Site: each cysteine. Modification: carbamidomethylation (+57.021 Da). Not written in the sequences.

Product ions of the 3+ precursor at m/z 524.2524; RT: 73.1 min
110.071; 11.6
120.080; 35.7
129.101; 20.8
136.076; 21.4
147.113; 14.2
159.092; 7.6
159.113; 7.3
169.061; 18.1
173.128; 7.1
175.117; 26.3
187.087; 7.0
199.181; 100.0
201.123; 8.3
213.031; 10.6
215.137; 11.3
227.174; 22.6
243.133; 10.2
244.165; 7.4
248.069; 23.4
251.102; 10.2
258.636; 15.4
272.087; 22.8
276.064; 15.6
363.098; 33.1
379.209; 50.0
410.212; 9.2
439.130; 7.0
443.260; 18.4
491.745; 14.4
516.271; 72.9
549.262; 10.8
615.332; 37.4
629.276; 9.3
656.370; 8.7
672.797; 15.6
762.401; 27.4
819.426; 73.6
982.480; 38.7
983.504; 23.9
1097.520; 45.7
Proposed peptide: LLSCDYGFVHGFR (prob. 99%)
Modified residues: only the fixed ones
Molecular formula: C72H103N19O19S
Mass error: -2.8 ppm
Matched intensity: 79%
Bond coverage: 10 of 12
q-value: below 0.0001
Protein match: Inositol monophosphatase 1 (INM1, P38710)
Location: 190-202
Species: Saccharomyces cerevisiae
Measured neutral mass: 1569.735 Da
Order not shown by the fragments: G11-F12
Ion assignments: 199.181 [a2]; 819.426 [y7]; 516.271 [y4]; 379.209 [y3]; 1097.520 [y9]; 982.480 [y8]; 615.332 [y5]; 120.080 [imm(F)]; 363.098 [int SCD]; 762.401 [y6]; 175.117 [y1]; 248.069 [int SC]; 227.174 [b2]; 136.076 [imm(Y)]; 276.064 [int CD]; 672.797 [y11^2]; 258.636 [y4^2]; 491.745 [y8^2]; 110.071 [imm(H)]; 549.262 [y9^2]; 629.276 [y10^2]; 410.212 [y7^2]; 201.123 [int LS]; 173.128 [int LS-CO]; 439.130 [int CDY]

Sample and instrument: Material from Saccharomyces cerevisiae was analysed. The sample: strain: S288c (ATCC 204508); material: tryptic digest of whole cells with spiked-in protein digests; spike-in mixture: sample 1. The enzyme used for digestion was trypsin. The measurements used Q Exactive as the mass spectrometer and HCD for fragmentation.